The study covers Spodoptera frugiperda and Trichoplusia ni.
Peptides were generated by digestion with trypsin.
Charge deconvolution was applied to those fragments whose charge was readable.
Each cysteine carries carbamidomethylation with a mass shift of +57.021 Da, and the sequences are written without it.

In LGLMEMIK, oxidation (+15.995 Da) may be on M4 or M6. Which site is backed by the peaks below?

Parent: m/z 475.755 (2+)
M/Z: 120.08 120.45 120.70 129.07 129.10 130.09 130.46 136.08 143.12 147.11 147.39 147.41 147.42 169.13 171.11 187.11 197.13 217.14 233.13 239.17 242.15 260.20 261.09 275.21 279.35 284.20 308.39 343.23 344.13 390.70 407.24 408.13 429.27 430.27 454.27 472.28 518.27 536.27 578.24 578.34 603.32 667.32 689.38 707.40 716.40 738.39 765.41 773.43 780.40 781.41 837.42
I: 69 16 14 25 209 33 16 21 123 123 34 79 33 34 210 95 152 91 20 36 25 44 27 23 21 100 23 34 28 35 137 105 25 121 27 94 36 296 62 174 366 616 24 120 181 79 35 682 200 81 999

The modification is placed on M6, which gives LGLMEM[+15.9949]IK. The observation of y3 at 407.24 and y4 at 536.27 is consistent with M6 and inconsistent with M4.

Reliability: very high, 99%
Assignments:
* 129.10 = y1-H2O
* 130.09 = y1-NH3
* 143.12 = a2
* 147.11 = y1
* 171.11 = b2
* 260.20 = y2
* 261.09 = internal ME
* 284.20 = b3
* 343.23 = y3-CH4SO
* 390.70 = y6++
* 407.24 = y3
* 408.13 = internal MEM[+15.9949]
* 472.28 = y4-CH4SO
* 518.27 = y4-H2O
* 536.27 = y4
* 603.32 = y5-CH4SO
* 667.32 = y5
* 716.40 = y6-CH4SO
* 773.43 = y7-CH4SO
* 780.40 = y6
* 837.42 = y7